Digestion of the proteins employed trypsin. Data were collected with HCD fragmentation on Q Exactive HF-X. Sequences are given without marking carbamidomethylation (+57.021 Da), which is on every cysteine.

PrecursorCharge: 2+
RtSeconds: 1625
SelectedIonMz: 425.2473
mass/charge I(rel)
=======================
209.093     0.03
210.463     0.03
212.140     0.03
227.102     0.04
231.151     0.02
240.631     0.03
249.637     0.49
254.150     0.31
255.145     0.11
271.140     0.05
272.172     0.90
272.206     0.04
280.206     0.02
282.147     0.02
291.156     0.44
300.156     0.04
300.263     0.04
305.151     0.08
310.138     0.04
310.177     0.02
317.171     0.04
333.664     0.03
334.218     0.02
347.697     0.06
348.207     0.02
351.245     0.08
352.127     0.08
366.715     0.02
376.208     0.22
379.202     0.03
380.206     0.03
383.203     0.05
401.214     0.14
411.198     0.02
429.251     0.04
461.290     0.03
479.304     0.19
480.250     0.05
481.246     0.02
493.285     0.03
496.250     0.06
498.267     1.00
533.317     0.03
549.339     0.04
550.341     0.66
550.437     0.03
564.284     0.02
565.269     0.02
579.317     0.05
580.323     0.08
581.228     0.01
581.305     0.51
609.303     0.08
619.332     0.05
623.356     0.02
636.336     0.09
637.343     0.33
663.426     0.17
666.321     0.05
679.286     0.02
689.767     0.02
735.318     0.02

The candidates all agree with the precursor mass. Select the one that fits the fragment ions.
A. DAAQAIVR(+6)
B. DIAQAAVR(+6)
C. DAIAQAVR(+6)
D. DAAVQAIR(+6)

It's C: DAIAQAVR(+6).

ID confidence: 0.99
Ion assignments:
- 280.206: y2
- 351.245: y3
- 479.304: y4
- 550.341: y5
- 663.426: y6
- 300.156: b3
- 334.218: y3-NH3
- 461.290: y4-H2O
- 533.317: y5-NH3
- 282.147: b3-H2O